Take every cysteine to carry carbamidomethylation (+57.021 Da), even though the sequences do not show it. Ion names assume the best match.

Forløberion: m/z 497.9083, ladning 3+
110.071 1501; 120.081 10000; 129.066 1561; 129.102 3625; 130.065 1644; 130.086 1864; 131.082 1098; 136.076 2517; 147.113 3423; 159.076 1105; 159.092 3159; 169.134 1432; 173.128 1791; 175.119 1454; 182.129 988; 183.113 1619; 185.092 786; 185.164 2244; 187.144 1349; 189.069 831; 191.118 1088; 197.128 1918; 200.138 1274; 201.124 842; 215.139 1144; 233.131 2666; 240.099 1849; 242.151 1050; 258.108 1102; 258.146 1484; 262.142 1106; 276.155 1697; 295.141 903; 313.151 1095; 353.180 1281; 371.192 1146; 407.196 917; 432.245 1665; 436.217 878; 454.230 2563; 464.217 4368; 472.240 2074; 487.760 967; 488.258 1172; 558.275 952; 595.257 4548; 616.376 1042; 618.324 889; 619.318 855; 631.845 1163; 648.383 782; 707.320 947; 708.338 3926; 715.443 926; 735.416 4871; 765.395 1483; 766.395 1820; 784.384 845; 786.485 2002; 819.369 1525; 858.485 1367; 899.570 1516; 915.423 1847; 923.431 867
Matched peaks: [(129.102, "y1-H2O"), (130.086, "y1-NH3"), (147.113, "y1"), (240.099, "b2-H2O"), (258.108, "b2"), (258.146, "y2-H2O"), (276.155, "y2"), (295.141, "PSQ-H2O internal"), (313.151, "PSQ internal"), (353.180, "b3-H2O"), (371.192, "b3"), (407.196, "y3"), (454.230, "b4-H2O"), (464.217, "y4"), (472.240, "b4"), (595.257, "y5"), (708.338, "y6"), (784.384, "b7"), (819.369, "y7-NH3"), (923.431, "y8")]
Candidate peptides: {"EQLTPSQLMGMEK": "99%"}
Elemental formula: C62H106N16O22S2
Calculated mass: 1490.7109 Da
Protein match: Transcription factor A, mitochondrial (Tfam, P40630)
Position in protein: 118-130
Residues the ladder does not order: E1-Q2, S6-Q7

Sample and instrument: Species in the dataset: Homo sapiens and Mus musculus. Digestion was done with trypsin. Fragmentation by HCD.